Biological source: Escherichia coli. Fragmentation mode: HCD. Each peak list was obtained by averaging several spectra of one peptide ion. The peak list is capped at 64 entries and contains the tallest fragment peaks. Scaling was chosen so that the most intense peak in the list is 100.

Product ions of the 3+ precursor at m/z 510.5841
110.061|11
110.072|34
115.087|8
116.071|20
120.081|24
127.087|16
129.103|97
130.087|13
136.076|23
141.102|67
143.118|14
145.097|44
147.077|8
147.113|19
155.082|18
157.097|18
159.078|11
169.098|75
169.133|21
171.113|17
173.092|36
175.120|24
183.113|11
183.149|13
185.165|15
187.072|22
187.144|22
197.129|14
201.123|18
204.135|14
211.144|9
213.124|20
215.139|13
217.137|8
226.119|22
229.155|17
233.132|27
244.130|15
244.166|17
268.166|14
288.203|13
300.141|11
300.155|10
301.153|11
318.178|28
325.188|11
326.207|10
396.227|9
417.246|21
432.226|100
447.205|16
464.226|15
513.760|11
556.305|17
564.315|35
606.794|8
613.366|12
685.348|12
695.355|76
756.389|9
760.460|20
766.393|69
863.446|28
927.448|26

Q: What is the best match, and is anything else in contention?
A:
1) ATL[Dioxidation]GEVGNAEHMLR (almost certain)

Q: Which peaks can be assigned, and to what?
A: 175.120 = y1; 288.203 = y2; 556.305 = y4; 685.348 = y5; 756.389 = y6; 927.448 = y8; 464.226 = y8++; 513.760 = y9++; 606.794 = y11++; 173.092 = b2; 155.082 = b2-H2O; 300.155 = b3-H2O; 145.097 = a2; 110.072 = immonium H

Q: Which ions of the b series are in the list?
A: b2.